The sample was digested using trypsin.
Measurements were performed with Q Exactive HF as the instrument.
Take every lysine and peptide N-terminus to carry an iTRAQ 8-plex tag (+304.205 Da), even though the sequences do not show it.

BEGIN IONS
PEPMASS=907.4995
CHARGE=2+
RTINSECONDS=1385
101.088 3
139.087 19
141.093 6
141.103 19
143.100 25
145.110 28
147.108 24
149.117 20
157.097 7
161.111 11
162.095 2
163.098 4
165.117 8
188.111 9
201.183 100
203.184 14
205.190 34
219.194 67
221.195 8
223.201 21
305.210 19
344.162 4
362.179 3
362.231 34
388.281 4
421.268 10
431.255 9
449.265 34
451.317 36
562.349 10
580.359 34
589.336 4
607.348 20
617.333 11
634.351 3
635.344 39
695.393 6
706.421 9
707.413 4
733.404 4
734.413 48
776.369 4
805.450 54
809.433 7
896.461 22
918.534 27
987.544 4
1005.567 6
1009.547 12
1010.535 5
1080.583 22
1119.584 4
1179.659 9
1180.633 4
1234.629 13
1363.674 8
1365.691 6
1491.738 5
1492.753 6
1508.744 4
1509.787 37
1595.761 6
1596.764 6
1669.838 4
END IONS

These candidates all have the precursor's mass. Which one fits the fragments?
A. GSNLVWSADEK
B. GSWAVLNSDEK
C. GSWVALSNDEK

Which one? C, GSWVALSNDEK.

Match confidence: secure, 99%
Peak annotations: b5 (805.450) | b4 (734.413) | b3 (635.344) | y1 (451.317) | b1 (362.231) | b2 (449.265) | y2 (580.359) | b6 (918.534) | y5 (896.461) | y7 (1080.583) | a3 (607.348) | cleaved tag (305.210) | b9 (1234.629) | y6 (1009.547) | b3-H2O (617.333) | y2-H2O (562.349) | a2 (421.268) | a4 (706.421) | b2-H2O (431.255) | y8 (1179.659) | b10 (1363.674) | y4 (809.433) | b7 (1005.567) | y3 (695.393)